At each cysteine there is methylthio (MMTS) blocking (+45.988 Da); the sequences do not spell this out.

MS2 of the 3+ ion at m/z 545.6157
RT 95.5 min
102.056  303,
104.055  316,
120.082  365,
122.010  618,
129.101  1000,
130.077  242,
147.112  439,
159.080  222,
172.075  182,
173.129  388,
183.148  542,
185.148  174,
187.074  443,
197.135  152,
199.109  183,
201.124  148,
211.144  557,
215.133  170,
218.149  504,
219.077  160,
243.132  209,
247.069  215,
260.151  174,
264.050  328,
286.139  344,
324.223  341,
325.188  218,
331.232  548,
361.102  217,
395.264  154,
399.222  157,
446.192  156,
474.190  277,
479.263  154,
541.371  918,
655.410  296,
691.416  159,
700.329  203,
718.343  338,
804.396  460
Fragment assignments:
147.112 → y1 +K
218.149 → y2 +A
331.232 → y3 +I
541.371 → y5 +PI
655.410 → y6 +N
718.343 → b6
129.101 → y1-H2O
201.124 → y2-NH3
700.329 → b6-H2O
325.188 → internal NPI
395.264 → internal PIIA
Candidate: MKELESLCNPIIAK (confidence 0.50) / MKELESICNPIIAK (confidence 0.50)
The sequence fits with Ile and with Leu.
Measured neutral mass: 1633.825 Da

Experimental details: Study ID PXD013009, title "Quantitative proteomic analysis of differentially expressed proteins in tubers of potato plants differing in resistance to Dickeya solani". The sample under study is from Solanum tuberosum. The sample: material: tuber tissue. The protein sample was treated with trypsin for digestion. Recorded on Q Exactive.